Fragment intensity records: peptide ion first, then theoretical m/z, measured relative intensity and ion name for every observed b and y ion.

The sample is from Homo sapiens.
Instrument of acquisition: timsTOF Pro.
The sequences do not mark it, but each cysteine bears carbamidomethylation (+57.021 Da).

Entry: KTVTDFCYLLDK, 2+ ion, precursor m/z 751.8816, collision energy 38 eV
230.15 <79> <b2>; 329.22 <45> <b3>; 651.37 <13> <y5>; 811.40 <57> <y6>; 852.39 <58> <b7>
958.47 <12> <y7>; 1073.50 <69> <y8>; 1128.54 <15> <b9>; 1174.54 <100> <y9>; 1273.61 <57> <y10>
1356.65 <49> <b11>; 1374.66 <25> <y11>

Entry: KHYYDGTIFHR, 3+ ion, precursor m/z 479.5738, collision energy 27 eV
230.13 <60> <y3²⁺>; 312.18 <100> <y2>; 337.19 <61> <y5²⁺>; 382.67 <29> <b6²⁺>; 423.22 <24> <y7²⁺>
429.22 <26> <b3>; 459.25 <52> <y3>; 572.33 <35> <y4>; 586.28 <20> <y9²⁺>; 592.29 <22> <b4>
654.81 <32> <y10²⁺>; 673.38 <11> <y5>; 707.31 <25> <b5>; 730.40 <24> <y6>; 764.34 <15> <b6>
845.43 <28> <y7>; 865.38 <27> <b7>; 978.47 <14> <b8>; 1008.49 <18> <y8>

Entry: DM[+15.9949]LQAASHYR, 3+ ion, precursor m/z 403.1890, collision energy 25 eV
263.07 <59> <b2>; 281.64 <90> <y4²⁺>; 317.16 <68> <y5²⁺>; 338.18 <62> <y2>; 416.71 <23> <y7²⁺>
475.24 <100> <y3>; 504.21 <24> <b4>; 562.27 <86> <y4>; 633.31 <52> <y5>; 646.29 <32> <b6>
704.35 <79> <y6>; 832.41 <47> <y7>